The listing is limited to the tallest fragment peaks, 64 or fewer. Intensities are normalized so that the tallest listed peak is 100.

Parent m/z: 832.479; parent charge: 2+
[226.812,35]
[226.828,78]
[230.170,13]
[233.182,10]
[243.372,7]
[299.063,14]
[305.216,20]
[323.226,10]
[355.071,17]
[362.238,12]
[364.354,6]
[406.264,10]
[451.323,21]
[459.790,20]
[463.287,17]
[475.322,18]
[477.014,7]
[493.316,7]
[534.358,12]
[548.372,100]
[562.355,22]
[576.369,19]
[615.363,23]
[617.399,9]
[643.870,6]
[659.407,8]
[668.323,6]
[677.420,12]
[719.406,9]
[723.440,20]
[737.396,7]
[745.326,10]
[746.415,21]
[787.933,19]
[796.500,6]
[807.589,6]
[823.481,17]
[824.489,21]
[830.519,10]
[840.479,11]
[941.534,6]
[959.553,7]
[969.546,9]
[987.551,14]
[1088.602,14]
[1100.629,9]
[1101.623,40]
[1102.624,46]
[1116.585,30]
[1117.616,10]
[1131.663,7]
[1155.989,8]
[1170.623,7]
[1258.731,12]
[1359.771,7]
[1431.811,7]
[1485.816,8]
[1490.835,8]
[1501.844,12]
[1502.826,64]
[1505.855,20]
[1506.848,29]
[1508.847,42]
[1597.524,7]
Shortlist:
1) (tmtpro)-GLTFTYEPK(tmtpro) (99%)
Chemical formula: C66[13C]14H124N12[15N]4O21
Matched intensity: 32%
Backbone bonds with an ion: 8 of 8
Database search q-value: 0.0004
Neutral mass: 1662.943 Da
Marked peaks:
y1: 451.323
y2: 548.372
y3: 677.420
y4: 840.479
y5: 941.534
y6: 1088.602
b1: 362.238
b2: 475.322
b3: 576.369
b4: 723.440
b5: 824.489
b6: 987.551
b7: 1116.585
y3-H2O: 659.407
b6-H2O: 969.546
a6: 959.553
precursor-H2O^2: 823.481
intact tag: 305.216

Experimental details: Peptides were produced with trypsin as the protease. Measurements were performed with Orbitrap Fusion Lumos as the instrument.